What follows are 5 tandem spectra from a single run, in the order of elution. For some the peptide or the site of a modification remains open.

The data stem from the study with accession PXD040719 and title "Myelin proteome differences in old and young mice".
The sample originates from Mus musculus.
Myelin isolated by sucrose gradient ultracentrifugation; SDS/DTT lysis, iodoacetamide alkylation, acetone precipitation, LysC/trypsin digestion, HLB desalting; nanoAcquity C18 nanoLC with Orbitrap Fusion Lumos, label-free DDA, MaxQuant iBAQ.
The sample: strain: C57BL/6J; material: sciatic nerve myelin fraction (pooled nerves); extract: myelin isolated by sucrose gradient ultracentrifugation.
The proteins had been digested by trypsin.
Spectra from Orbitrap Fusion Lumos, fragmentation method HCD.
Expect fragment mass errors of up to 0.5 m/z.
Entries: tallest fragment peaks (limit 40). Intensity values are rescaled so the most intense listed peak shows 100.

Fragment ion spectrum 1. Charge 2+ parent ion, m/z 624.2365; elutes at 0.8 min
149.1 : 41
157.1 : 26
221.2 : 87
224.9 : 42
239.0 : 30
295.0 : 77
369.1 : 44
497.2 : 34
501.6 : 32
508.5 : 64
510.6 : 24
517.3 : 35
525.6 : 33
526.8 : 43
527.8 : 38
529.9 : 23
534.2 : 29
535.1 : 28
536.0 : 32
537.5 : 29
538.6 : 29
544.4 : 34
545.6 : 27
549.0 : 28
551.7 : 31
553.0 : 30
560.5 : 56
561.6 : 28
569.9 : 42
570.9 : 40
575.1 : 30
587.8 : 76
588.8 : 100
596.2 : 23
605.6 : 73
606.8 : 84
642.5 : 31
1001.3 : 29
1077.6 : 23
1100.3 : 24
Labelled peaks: nothing assigned
Peptide call: unidentified
Observed mass: 1246.458 Da

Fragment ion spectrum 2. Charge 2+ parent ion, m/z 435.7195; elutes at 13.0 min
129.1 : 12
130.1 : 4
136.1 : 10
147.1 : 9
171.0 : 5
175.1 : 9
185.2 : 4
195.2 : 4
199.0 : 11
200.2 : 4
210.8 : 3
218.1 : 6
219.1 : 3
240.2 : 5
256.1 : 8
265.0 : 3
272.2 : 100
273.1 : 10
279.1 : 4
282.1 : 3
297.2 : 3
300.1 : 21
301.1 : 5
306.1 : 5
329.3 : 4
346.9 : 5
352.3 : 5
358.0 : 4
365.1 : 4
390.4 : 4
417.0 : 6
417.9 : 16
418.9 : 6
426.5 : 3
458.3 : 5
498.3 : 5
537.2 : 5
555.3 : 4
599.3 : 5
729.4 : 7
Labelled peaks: nothing assigned
Peptide call: no reliable match
Observed mass: 869.424 Da

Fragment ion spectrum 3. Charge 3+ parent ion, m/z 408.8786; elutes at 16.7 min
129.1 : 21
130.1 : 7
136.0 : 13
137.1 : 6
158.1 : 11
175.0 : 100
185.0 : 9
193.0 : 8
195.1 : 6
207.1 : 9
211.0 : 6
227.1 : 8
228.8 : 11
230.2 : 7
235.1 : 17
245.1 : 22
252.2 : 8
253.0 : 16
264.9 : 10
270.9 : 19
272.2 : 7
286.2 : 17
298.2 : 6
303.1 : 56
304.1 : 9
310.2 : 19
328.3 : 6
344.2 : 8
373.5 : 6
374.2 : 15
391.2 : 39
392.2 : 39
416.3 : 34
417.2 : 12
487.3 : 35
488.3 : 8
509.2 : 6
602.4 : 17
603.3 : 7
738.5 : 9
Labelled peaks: y1 at 175.0, y2 at 303.1, y3 at 416.3, y4 at 487.3, y5 at 602.4, b2 at 230.2, b6 at 738.5, y1-NH3 at 158.1, y2-NH3 at 286.2, Y immonium at 136.0, y3 iso1 at 417.2, y4 iso1 at 488.3, y5 iso1 at 603.3
Peptide call: TKYETDAIQR
P(correct): 0.95
PTMs: none | Chemical formula: C52H85N15O19 | Theoretical neutral mass: 1223.6146 Da | Precursor mass error: -0.5 ppm | Backbone bonds with an ion: 6 of 9 | Observed mass: 1223.614 Da

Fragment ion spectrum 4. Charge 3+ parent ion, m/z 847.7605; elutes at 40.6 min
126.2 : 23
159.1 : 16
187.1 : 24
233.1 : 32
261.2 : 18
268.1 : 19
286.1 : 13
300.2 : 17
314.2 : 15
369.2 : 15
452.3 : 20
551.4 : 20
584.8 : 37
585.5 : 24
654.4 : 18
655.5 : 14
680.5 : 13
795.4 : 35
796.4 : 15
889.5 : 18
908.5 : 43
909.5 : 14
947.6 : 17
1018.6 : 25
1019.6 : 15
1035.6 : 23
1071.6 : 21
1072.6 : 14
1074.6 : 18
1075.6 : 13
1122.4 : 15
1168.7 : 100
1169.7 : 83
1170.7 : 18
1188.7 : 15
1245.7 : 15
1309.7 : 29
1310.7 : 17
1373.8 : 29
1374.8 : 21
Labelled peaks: nothing assigned
Peptide call: unassigned
Observed mass: 2540.260 Da

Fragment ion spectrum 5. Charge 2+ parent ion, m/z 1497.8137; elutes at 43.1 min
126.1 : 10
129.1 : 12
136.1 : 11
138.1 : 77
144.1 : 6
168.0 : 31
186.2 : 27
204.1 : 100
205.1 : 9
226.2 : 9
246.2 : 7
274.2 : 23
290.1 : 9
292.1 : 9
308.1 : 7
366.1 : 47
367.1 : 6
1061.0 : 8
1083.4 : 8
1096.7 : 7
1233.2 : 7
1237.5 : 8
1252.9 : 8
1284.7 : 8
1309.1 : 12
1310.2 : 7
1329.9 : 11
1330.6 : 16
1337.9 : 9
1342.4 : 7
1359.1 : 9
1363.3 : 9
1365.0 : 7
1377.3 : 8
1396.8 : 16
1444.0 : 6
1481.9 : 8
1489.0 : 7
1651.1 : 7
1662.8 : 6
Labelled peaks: nothing assigned
Peptide call: not identified
Observed mass: 2993.613 Da